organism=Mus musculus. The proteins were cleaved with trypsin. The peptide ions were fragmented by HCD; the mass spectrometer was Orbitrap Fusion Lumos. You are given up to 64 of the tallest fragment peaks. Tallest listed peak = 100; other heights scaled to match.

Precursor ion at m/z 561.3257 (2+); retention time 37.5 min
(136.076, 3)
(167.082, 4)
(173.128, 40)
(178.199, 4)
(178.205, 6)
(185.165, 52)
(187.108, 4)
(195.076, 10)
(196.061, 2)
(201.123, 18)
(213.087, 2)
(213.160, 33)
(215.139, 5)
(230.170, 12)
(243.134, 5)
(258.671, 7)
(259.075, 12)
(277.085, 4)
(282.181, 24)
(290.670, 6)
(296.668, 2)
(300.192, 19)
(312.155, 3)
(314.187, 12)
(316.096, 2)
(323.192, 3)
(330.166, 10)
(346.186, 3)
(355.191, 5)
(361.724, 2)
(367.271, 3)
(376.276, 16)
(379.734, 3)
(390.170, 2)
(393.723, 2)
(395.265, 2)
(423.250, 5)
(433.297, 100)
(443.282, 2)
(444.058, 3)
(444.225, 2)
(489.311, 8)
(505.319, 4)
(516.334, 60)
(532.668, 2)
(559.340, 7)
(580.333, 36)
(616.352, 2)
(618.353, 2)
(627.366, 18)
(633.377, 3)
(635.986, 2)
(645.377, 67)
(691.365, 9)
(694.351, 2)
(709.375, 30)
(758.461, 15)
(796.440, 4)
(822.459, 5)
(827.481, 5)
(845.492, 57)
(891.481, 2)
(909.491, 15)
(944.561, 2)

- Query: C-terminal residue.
  Lysine (K).

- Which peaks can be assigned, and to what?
  y1 376.276 | y2 433.297 | y3 580.333 | y4 709.375 | y4++ 355.191 | y5 822.459 | y6 909.491 | b2 213.160 | b3 300.192 | y3-CH4SO 516.334 | y4-CH4SO 645.377 | y4-H2O 691.365 | y4-CH4SO++ 323.192 | y4-H2O++ 346.186 | y5-CH4SO 758.461 | y6-CH4SO 845.492 | y6-H2O 891.481 | y7-CH4SO 944.561 | b3-H2O 282.181 | b4-H2O 395.265 | a2 185.165 | internal-SL-CO 173.128 | internal-VS 187.108 | internal-SL 201.123 | internal-LE-CO 215.139 | internal-LE 243.134 | internal-EM[Oxidation]-H2O 259.075 | internal-EM[Oxidation] 277.085 | internal-SLE-H2O 312.155 | internal-SLE 330.166 | internal-LEM[Oxidation] 390.170 | intact tag 230.170

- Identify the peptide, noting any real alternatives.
    LVSLEM[Oxidation]GK[TMT6plex]: 0.99

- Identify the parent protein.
  Alpha-aminoadipic semialdehyde dehydrogenase (Aldh7a1, Q9DBF1), residues 131 to 138.